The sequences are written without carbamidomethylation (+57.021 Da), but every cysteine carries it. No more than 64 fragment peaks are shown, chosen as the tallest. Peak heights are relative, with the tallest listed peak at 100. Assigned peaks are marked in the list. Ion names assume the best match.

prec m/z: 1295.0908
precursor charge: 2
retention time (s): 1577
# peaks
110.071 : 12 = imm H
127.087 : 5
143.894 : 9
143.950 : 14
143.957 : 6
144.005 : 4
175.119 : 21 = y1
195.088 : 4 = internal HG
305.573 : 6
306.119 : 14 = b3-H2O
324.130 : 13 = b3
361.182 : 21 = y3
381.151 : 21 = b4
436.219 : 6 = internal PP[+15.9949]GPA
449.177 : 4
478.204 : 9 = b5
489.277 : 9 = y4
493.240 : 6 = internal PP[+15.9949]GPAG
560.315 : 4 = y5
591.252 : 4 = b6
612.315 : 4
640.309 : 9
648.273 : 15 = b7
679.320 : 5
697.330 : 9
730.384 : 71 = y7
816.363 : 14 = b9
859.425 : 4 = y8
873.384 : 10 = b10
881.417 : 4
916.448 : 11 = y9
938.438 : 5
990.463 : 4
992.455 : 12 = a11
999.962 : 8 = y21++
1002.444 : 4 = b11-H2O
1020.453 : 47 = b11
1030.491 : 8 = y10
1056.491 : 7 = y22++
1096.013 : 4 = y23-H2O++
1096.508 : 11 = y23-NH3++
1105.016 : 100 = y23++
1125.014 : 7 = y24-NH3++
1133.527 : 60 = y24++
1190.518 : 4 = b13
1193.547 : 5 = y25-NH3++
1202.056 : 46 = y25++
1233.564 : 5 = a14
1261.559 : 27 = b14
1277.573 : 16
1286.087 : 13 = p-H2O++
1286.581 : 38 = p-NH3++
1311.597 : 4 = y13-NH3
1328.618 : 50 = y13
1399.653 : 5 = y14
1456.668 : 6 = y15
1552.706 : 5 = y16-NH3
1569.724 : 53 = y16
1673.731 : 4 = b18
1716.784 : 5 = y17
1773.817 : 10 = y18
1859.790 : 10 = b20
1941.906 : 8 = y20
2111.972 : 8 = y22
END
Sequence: GEHGPP[+15.9949]GPAGFP[+15.9949]GAP[+15.9949]GQNGEP[+15.9949]GAKGER - moderate, 75%

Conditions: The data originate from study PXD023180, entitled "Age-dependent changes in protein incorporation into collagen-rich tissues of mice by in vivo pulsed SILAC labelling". Sample from Mus musculus. Sample details: treatment: pulsed SILAC heavy lysine diet. Protease for the digest: trypsin. Fragmentation | HCD.